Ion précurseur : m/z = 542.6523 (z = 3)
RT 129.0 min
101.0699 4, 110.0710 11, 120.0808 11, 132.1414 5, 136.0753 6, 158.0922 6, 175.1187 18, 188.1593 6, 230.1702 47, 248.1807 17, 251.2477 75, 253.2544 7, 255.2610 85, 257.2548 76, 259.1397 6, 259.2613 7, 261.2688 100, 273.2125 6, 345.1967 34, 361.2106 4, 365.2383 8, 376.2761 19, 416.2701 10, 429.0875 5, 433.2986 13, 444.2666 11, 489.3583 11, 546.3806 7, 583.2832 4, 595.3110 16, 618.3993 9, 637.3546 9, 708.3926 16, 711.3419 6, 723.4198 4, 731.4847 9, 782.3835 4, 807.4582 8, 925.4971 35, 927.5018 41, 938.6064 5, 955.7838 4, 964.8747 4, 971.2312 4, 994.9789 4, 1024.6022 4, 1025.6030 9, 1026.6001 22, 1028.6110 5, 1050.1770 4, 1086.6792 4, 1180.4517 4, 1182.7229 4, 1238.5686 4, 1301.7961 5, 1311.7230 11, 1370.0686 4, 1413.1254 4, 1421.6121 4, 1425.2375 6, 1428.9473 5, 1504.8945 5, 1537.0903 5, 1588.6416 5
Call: HTSGSLQAILELK(+229.16) (75%)
Observed mass: 1624.935 Da
Assignments:
tag ion 230.17
y1 376.28
y2 489.36
Imm-H 110.07
y3 618.40
y4 731.48
b7 711.34
b8 782.38
b6 583.28
Imm-Q 101.07

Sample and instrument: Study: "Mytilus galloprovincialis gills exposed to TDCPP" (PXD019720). The sample derives from Mytilus galloprovincialis. Digestion of the proteins employed trypsin. The measurements were made on LTQ Orbitrap Elite.